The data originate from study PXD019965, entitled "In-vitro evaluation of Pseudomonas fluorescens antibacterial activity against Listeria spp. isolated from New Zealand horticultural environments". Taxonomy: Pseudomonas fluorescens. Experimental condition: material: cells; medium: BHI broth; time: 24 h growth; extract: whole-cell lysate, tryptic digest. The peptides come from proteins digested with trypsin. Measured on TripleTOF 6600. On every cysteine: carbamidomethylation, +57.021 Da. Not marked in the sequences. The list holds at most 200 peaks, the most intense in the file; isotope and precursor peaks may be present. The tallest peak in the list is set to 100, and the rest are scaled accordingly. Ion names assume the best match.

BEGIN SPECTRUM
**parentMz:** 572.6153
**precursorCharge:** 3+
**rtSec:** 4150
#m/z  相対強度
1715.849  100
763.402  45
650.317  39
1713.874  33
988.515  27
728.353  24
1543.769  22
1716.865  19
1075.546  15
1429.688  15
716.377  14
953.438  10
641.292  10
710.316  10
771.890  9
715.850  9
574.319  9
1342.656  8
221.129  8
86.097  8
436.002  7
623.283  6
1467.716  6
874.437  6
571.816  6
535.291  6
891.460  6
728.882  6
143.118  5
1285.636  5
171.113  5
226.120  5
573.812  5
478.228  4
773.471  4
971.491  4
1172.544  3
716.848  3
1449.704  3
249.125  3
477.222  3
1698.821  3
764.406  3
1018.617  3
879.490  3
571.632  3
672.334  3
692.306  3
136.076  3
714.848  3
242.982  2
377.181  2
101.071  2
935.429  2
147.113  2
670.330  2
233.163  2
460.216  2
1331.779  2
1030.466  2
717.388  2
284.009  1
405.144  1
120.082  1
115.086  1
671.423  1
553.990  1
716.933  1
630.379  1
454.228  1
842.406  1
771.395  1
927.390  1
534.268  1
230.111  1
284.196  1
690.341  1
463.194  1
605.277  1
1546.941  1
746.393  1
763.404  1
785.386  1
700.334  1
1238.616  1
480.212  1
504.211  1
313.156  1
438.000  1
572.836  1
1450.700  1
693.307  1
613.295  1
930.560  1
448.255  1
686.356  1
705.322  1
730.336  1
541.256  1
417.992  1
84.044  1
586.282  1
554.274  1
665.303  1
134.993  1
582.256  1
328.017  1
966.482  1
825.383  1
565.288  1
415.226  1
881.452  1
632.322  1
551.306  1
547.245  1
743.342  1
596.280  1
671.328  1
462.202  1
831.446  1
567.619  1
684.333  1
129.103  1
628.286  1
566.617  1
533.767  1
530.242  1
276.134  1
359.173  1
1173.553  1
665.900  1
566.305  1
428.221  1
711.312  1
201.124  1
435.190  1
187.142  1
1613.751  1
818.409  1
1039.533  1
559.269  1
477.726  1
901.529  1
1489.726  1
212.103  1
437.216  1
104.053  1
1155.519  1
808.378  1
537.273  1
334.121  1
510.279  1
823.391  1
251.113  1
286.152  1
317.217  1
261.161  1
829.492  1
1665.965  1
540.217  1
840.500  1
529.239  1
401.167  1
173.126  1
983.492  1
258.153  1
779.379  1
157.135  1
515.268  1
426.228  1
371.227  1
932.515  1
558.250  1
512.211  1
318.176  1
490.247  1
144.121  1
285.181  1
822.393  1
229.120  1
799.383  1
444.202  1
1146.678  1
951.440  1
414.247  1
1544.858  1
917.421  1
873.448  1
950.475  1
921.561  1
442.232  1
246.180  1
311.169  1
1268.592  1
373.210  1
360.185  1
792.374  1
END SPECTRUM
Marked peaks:
y_1	147.113
y_2	246.180
y_3	317.217
y_4	448.255
y_5	535.291
y_6	650.317
y_7	763.402
y_8	891.460
y_9	988.515
y_10	1075.546
y_11	1238.616
y_12^2+	670.330
y_13	1467.716
b_2	249.125
b_3	377.181
b_4	478.228
b_5	641.292
b_7	825.383
b_8	953.438
b_11	1268.592
y_1-H2O	129.103
y_8-H2O	873.448
y_8-NH3	874.437
y_9-NH3	971.491
y_13-H2O	1449.704
y_14-NH3^2+	799.383
b_3-H2O	359.173
b_4-H2O	460.216
b_5-H2O	623.283
b_6-H2O	710.316
b_8-H2O	935.429
a_2	221.129
a_5	613.295
parent-H2O^3+	566.617
AV-CO internal	143.118
AV internal	171.113
ID-CO internal	201.124
QT-H2O internal	212.103
PQ internal	226.120
ID internal	229.120
QT internal	230.111
FQ internal	276.134
DSMA internal	405.144
PQID internal	454.228
QTYS internal	480.212
imm. Q-NH3	84.044
imm. L/I	86.097
imm. Q	101.071
imm. M	104.053
imm. F	120.082
imm. Y	136.076
AV-CO internal iso1	144.121
y_7 iso1	764.406
y_13-H2O iso1	1450.700
Interpretation: TFQTYSPQIDSMAVK (firm)
PTMs: none; Molecular formula: C76H118N18O25S; From protein: Large ribosomal subunit protein bL19 (rplS, Q3KHJ1); Observed mass: 1714.824 Da; Order not fixed by the main ion series: T1-F2